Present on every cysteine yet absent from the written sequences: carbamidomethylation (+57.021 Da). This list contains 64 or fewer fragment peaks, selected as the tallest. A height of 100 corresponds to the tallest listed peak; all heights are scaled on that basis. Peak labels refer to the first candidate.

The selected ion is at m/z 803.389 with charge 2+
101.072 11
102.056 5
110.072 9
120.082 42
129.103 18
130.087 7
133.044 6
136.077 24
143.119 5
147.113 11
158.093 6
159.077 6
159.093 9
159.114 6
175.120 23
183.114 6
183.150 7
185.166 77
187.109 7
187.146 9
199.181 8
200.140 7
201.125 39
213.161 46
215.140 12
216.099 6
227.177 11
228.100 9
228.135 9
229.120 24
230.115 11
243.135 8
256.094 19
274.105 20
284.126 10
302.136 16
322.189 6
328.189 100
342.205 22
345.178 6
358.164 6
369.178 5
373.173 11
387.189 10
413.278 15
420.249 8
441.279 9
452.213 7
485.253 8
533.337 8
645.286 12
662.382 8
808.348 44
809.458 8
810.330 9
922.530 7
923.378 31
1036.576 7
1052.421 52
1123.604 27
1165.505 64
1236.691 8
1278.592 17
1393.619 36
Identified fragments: 175.120 -> y1, 322.189 -> y2, 485.253 -> y3, 645.286 -> y4, 808.348 -> y5, 923.378 -> y6, 1052.421 -> y7, 1165.505 -> y8, 1278.592 -> y9, 1393.619 -> y10, 213.161 -> b2, 328.189 -> b3, 158.093 -> y1-NH3, 185.166 -> a2, 199.181 -> internal IL-CO, 201.125 -> internal LD-CO, 215.140 -> internal LE-CO, 227.177 -> internal IL, 229.120 -> internal LD, 243.135 -> internal LE, 342.205 -> internal LDI, 358.164 -> internal LED, 102.056 -> Imm-E, 120.082 -> Imm-F, 133.044 -> Imm-C(cam), 136.077 -> Imm-Y
Matches:
#1 VLDILEDYCYFR	0.99
Mods: only the fixed ones
Theoretical neutral mass: 1604.7545 Da
Bond coverage: 10 of 11
Protein: ISWI chromatin-remodeling complex ATPase ISW2 (ISW2, Q5A310)
Location: 481-492
Protein's organism: Candida albicans
Precursor neutral mass: 1604.763 Da
Stretches of unproven order: V1-L2

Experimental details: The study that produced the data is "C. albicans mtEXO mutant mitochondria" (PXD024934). Taxonomy: Candida albicans. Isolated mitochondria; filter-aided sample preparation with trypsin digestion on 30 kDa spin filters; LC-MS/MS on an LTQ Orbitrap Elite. The sample: material: isolated mitochondria; extract: FASP trypsin digest. Cleavage enzyme: trypsin. How were the spectra acquired? On LTQ Orbitrap Elite, using HCD.